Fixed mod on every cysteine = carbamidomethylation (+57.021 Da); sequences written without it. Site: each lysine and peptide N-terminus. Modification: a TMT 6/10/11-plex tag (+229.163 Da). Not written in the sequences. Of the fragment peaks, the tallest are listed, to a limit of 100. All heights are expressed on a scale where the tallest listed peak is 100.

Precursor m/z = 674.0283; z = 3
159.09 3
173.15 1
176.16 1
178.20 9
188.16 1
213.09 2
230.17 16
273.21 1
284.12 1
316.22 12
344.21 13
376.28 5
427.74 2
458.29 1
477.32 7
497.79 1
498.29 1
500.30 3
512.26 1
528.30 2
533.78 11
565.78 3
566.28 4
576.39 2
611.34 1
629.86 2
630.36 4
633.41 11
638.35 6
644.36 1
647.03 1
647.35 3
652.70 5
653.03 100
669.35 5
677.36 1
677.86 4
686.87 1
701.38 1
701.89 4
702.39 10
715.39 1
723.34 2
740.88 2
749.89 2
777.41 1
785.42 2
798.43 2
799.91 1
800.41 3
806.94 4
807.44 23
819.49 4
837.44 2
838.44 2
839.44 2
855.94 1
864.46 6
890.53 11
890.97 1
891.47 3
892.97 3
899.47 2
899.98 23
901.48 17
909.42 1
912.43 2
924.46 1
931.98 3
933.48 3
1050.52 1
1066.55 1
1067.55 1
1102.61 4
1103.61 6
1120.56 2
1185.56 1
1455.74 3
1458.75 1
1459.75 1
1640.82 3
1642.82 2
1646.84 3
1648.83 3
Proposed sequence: NPSM[+15.9949]SRPDAWGVTK
Confidence: 0.99
Alternatives: -
Mods: oxidation on M4; Elemental formula: C82[13C]8H144N22[15N]2O26S; Calculated mass: 2019.0613 Da; Error: +0.9 ppm; Share of listed intensity explained: 27%; Bonds covered: 10 of 13; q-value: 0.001; From protein: Betaine--homocysteine S-methyltransferase 1 (Bhmt, O35490); Location: 364-377; Taxon: Mus musculus; Order not shown by the fragments: P2-S3, M4-S5, P7-D8
Annotated peaks:
| m/z | ion |
|---|---|
| 159.09 | W immonium |
| 230.17 | cleaved tag |
| 316.22 | a1 |
| 344.21 | b1 |
| 376.28 | y1 |
| 477.32 | y2 |
| 500.30 | a3 |
| 528.30 | b3 |
| 565.78 | b8^2 |
| 566.28 | b8^2 13C |
| 576.39 | y3 |
| 611.34 | b4-64 |
| 629.86 | y9^2 |
| 633.41 | y4 |
| 652.70 | precursor-64^3 |
| 819.49 | y5 |
| 890.53 | y6 |
| 1066.55 | b8-64 |
| 1067.55 | b8-64 13C |
| 1102.61 | y8 |
| 1103.61 | y8 13C |

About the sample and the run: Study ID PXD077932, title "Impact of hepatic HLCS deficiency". Sample source (organism): Mus musculus. The peptides come from proteins digested with trypsin. Tandem mass spectra were obtained on Orbitrap Fusion Lumos by means of HCD fragmentation.